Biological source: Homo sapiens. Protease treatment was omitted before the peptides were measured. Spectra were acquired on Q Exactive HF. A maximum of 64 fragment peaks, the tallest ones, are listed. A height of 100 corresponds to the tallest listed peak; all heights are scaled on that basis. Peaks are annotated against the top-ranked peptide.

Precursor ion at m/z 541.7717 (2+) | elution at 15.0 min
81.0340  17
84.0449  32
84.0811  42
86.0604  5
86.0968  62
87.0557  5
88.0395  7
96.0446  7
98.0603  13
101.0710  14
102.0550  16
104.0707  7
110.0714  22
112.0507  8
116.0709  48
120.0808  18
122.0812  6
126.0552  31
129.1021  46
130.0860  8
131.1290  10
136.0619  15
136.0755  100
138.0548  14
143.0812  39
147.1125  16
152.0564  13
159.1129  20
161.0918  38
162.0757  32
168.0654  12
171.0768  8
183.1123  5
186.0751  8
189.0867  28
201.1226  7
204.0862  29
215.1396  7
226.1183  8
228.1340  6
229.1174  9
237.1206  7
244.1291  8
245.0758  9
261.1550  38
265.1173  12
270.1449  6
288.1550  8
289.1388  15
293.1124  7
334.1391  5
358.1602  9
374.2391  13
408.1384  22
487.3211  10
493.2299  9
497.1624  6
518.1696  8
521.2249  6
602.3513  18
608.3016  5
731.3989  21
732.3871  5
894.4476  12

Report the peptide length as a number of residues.
Peptide length = 9 residues.

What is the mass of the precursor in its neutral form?
The m/z less the proton mass (1.00728), all multiplied by 2, is 1081.529 Da.

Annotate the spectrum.
84.04 imm(E-H2O), 84.08 imm(K-NH3), 86.10 imm(L/I), 87.06 imm(N), 88.04 imm(D), 102.06 imm(E), 129.10 y1-H2O, 130.09 y1-NH3, 136.08 imm(Y), 147.11 y1, 161.09 a2, 171.08 b2-H2O, 189.09 b2, 244.13 y2-NH3, 261.16 y2, 334.14 b3-H2O, 358.16 EDL internal, 374.24 y3, 408.14 YED internal, 487.32 y4, 521.22 YEDL internal, 602.35 y5, 731.40 y6, 894.45 y7

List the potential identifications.
STYEDLINK (confident)

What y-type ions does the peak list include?
y1, y2, y3, y4, y5, y6 and y7.

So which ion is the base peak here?
m/z 136.0755 represents imm(Y), namely the immonium ion of tyrosine.